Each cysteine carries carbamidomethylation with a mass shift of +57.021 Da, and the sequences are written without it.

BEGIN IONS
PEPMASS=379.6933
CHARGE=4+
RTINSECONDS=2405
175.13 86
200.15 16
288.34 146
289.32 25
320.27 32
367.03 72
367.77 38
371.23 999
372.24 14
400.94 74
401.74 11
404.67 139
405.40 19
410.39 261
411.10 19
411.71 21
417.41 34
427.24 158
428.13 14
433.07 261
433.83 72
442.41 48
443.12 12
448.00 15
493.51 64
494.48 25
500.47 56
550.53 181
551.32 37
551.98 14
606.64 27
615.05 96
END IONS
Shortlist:
- EQGVDENETLLLR | fair
- YRSAGACTAAAFLR isolated at M+1 | speculative
Measured neutral mass: 1514.744 Da
Assigned peaks for the first candidate:
175.13  y1
288.34  y2
615.05  b11++ or y5

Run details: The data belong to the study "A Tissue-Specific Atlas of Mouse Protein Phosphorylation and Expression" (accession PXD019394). Source species: Mus musculus. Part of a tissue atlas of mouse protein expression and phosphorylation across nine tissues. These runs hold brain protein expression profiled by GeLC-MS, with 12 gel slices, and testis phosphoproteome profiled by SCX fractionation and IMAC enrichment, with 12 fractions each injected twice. Recorded for this sample: run type: fraction series; material: brain; extract: whole proteome, in-gel tryptic digest; fraction: 8. Protein digestion was performed with trypsin. Acquisition details: instrument LTQ Orbitrap, fragmentation CID. MS2 resolution: low (0.5 m/z tolerance).